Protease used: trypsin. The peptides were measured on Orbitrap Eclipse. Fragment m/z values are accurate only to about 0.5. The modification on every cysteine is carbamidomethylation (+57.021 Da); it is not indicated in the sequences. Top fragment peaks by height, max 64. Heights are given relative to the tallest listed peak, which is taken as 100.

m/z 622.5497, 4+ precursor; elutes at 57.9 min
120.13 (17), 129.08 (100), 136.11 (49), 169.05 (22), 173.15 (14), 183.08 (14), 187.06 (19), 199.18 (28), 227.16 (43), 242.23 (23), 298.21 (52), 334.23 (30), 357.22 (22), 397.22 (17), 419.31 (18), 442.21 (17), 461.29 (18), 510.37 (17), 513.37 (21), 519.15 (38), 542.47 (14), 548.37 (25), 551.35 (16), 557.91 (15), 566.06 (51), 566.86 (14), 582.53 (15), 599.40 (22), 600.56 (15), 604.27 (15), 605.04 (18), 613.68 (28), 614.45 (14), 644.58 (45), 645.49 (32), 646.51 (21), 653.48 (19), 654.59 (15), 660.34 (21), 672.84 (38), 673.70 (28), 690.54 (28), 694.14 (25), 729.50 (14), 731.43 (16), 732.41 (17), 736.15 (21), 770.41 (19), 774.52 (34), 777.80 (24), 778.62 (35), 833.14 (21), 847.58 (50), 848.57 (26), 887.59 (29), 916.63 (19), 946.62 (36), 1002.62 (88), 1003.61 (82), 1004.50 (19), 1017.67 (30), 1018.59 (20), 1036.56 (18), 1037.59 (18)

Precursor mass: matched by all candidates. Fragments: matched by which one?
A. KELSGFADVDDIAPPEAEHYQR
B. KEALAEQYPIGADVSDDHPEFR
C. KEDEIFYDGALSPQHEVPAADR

B
Ion types: b and y; matched: 8 for A, 15 for B and 5 for C.

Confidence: 99%
Ions assigned: y4 = 548.37 | y8 = 1002.62 | y9(2+) = 551.35 | y11(2+) = 644.58 | y12(2+) = 672.84 | y13(2+) = 729.50 | y14(3+) = 519.15 | b4 = 442.21 | b5 = 513.37 | b7 = 770.41 | b13(2+) = 694.14 | y14(2+) or b15-H2O(2+) = 777.80 | immonium F = 120.13 | immonium Y = 136.11